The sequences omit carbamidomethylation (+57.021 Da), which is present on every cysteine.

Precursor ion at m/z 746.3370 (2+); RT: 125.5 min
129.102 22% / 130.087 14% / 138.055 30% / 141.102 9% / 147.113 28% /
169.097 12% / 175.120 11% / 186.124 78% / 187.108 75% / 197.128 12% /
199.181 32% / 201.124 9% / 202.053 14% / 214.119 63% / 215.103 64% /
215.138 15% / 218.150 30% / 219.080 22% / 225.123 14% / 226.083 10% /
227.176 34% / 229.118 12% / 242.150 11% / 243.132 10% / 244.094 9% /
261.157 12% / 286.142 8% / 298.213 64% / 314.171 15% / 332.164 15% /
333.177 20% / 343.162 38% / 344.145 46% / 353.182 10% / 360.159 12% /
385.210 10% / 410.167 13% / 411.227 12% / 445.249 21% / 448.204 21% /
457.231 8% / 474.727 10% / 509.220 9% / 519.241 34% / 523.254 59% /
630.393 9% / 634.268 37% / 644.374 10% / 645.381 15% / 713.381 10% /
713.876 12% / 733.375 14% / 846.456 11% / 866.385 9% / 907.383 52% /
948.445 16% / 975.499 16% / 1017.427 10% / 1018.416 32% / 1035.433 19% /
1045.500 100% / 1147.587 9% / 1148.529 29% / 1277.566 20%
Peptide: N[+0.9840]VELQCLDADDAK (confidence 99%)
Molecular formula: C60H98N16O26S
Error: +2.4 ppm
Matched intensity: 39%
Bonds covered: 10 of 12
Neutral mass: 1490.659 Da
Order taken from the database: N1-V2, C6-L7
Peak annotations: y1-H2O 129.102 | y1-NH3 130.087 | y1 147.113 | a2 187.108 | y2-NH3 201.124 | b2 215.103 | y2 218.150 | y3 333.177 | b3 344.145 | y4 448.204 | b4 457.231 | y9-H2O++ 509.220 | y5 519.241 | y6 634.268 | y8 907.383 | y9-H2O 1017.427 | y9-NH3 1018.416 | y9 1035.433 | y10 1148.529 | y11 1277.566

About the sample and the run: Species of origin: Homo sapiens. The erythroleukemia cell lines K562 and UT7 were analysed alongside, and each sample was split into SCX fractions. Sample details: material: cord blood-derived erythroid cells; fraction: SCX fraction 1; method: Q Exactive, label-free. Protein digestion was performed with trypsin. The spectra were recorded with HCD fragmentation.